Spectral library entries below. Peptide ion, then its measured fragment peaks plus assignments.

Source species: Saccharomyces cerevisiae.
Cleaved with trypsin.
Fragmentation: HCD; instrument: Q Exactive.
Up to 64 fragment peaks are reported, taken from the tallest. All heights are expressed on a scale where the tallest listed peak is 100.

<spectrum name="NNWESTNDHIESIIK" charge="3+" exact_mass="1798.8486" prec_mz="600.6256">
<mz>129.102 130.065 130.087 132.080 136.077 147.113 159.092 170.060 175.119 184.072 195.041 200.139 201.099 201.124 209.104 212.067 229.094 240.195 242.186 253.093 260.198 327.229 355.223 374.278 381.117 398.142 415.172 420.252 452.225 470.258 500.286 521.309 534.791 535.807 548.317 582.322 585.312 589.276 589.359 591.342 591.836 594.947 628.829 684.343 693.352 702.435 747.477 758.421 777.879 786.389 791.369 792.432 797.341 812.489 839.885 845.448 862.497 922.487 924.491 939.510 999.564 1052.595 1070.602 1256.665</mz>
<intensity>94 22 50 10 30 92 50 15 12 33 17 12 9 17 25 36 44 12 13 11 51 14 9 15 15 9 11 11 14 35 100 17 12 26 11 9 17 18 10 32 23 30 72 38 75 11 17 29 20 27 14 22 13 11 11 29 34 10 12 42 21 22 23 10</intensity>
<label>"y1-H2O" "" "y1-NH3" "" "" "y1" "imm W" "" "" "" "" "" "a2" "int SI" "" "b2-NH3" "b2" "" "y2-H2O" "int DH" "y2" "" "" "" "" "b3-NH3" "b3" "y7^2+" "" "" "" "" "y9^2+" "" "" "" "y10^2+" "" "y5" "" "" "precursor-NH3^3+" "y11^2+" "y12-H2O^2+" "y12^2+" "y6" "" "" "y13-NH3^2+" "y13^2+" "" "" "" "" "" "" "" "" "" "" "" "" "" ""</label>
</spectrum>
ID confidence: almost certain, 99%

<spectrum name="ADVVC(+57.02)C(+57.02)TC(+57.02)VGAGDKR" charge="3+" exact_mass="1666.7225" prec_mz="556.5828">
<mz>117.102 120.081 129.102 133.043 136.076 139.050 141.066 147.113 159.077 171.149 175.120 178.065 187.072 187.108 199.144 215.103 232.111 233.164 234.144 240.134 243.080 258.145 260.106 261.160 286.140 303.214 314.172 321.070 331.107 339.203 357.215 385.209 404.105 422.116 428.514 429.180 444.281 461.539 473.229 475.263 477.768 482.238 539.357 546.298 554.775 562.253 582.142 588.253 603.321 633.264 633.756 638.326 642.269 681.216 691.803 702.390 702.849 703.375 741.335 798.850 862.418 963.465 1123.491 1283.530</mz>
<intensity>6 4 7 8 5 3 10 3 11 13 12 6 20 5 5 4 5 6 3 3 3 7 7 4 42 39 3 9 3 8 5 6 3 6 7 3 10 5 3 9 4 7 7 7 3 22 3 3 44 4 8 11 100 4 59 15 5 3 15 3 16 19 13 5</intensity>
<label>"" "" "" "imm C(cam)" "" "" "" "" "a2" "int VV-CO" "y1" "" "b2" "int DV-CO" "int VV" "int DV" "int VC(+57.02)-CO" "" "" "" "" "a3" "int VC(+57.02)" "" "b3" "y2" "int DVV" "int C(+57.02)C(+57.02)" "" "" "a4" "b4" "int C(+57.02)C(+57.02)T-H2O" "int C(+57.02)C(+57.02)T" "" "" "" "y12^3+" "y9-H2O^2+" "y4" "" "y9^2+" "" "y5" "" "y10^2+" "" "" "y6" "y11-H2O^2+" "y11-NH3^2+" "" "y11^2+" "" "y12^2+" "y7" "" "" "y13^2+" "y14^2+" "y8" "y9" "y10" "y11"</label>
</spectrum>
ID confidence: almost certain, 99%

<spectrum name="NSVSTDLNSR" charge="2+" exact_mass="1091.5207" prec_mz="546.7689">
<mz>84.045 84.082 86.097 87.056 96.878 101.072 110.072 127.087 129.102 130.087 136.076 141.066 147.113 157.061 158.093 159.113 174.088 175.120 184.072 186.088 187.108 193.098 201.086 202.083 207.113 213.159 230.150 235.107 251.103 255.145 257.125 283.140 300.154 301.152 329.192 371.157 376.192 489.277 538.246 572.283 574.319 604.305 652.296 674.381 701.838 702.331 705.351 745.415 756.353 764.330 775.358 792.385 834.384 835.396 846.464 862.429 891.455 892.445 905.431 906.438 919.821 987.450 988.459 1006.494</mz>
<intensity>6 12 20 7 5 4 7 5 40 7 26 6 11 7 18 8 24 15 7 12 13 5 9 35 27 7 7 9 4 8 5 22 5 23 18 5 6 15 7 10 6 12 13 6 7 12 25 5 8 11 5 100 5 6 6 27 27 12 7 14 4 4 7 6</intensity>
<label>"" "" "imm L/I" "a1" "" "" "" "" "" "" "" "" "" "" "y1-NH3" "int SV-CO" "a2" "y1" "b2-H2O" "" "int SV" "" "" "b2" "" "" "" "" "" "" "" "b3-H2O" "" "b3" "" "b4-NH3" "y3" "y4" "precursor-NH3^2+" "" "" "y5" "" "" "" "" "y6" "" "" "" "y7-NH3" "y7" "" "" "" "" "y8" "" "" "" "" "" "" ""</label>
</spectrum>
ID confidence: almost certain, 99%

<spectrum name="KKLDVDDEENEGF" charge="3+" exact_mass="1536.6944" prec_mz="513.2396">
<mz>110.072 115.087 120.081 129.103 130.087 133.043 133.061 136.076 145.098 147.113 157.134 166.086 173.129 175.120 177.102 183.149 185.164 187.109 187.144 197.129 199.181 201.124 211.144 217.099 223.108 226.083 226.119 234.125 235.108 235.143 251.151 260.143 263.103 301.152 336.958 347.167 361.677 383.201 400.162 400.227 427.209 453.284 460.253 472.240 480.249 480.754 495.309 496.288 536.792 537.295 544.292 574.321 574.827 575.278 582.311 584.378 593.785 639.334 722.350 738.344 762.372 796.413 814.443 854.405</mz>
<intensity>16 7 100 36 8 6 6 39 9 11 5 37 8 50 11 6 8 6 5 6 13 9 8 8 18 6 8 6 17 5 23 19 24 5 6 15 17 15 9 8 5 5 47 5 7 8 17 35 7 7 7 6 6 27 5 5 10 7 20 18 6 5 5 8</intensity>
<label>"" "" "imm F" "b2^2+" "" "" "" "" "" "" "" "y1" "" "" "" "" "" "" "" "" "" "" "" "" "y2" "" "" "" "" "" "" "" "" "" "" "" "" "" "" "" "" "" "" "b8^2+" "" "" "" "" "" "" "" "" "" "" "" "b5" "b10^2+" "" "" "" "" "" "" ""</label>
</spectrum>
ID confidence: almost certain, 99%

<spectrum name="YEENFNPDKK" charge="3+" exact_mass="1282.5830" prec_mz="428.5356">
<mz>91.055 98.985 102.056 110.072 111.045 119.050 120.081 129.103 129.594 130.050 130.087 133.061 133.086 136.076 147.044 147.113 155.070 155.082 169.134 169.966 175.072 175.119 177.956 185.057 187.144 187.977 199.977 203.067 208.953 213.087 217.137 226.082 234.123 241.083 244.093 244.149 260.197 262.119 265.119 270.145 275.208 293.113 295.999 318.922 341.184 355.125 359.029 382.045 390.237 422.156 487.292 487.742 496.247 536.198 537.302 551.761 560.769 584.305 601.332 610.342 652.331 683.266 703.381 741.380</mz>
<intensity>8 22 6 5 5 6 61 30 7 7 10 13 6 100 8 17 4 6 7 8 21 5 5 5 10 7 7 8 27 8 6 5 5 5 6 12 5 6 28 10 27 20 8 8 12 6 9 8 5 7 45 5 7 12 13 9 7 8 10 11 15 7 4 5</intensity>
<label>"" "" "imm E" "" "" "" "imm F" "y1-H2O" "y2-NH3^2+" "" "y1-NH3" "" "" "imm Y" "" "y1" "" "" "" "" "" "" "" "" "" "" "" "" "" "int PD" "" "int EN-H2O" "int NF-CO" "" "int EN" "y4^2+" "" "int NF" "a2" "" "y2" "b2" "" "" "int PDK" "" "" "" "y3" "b3" "y4" "" "y8^2+" "b4" "" "y9-H2O^2+" "y9^2+" "y5-NH3" "y5" "" "" "b5" "" ""</label>
</spectrum>
ID confidence: almost certain, 99%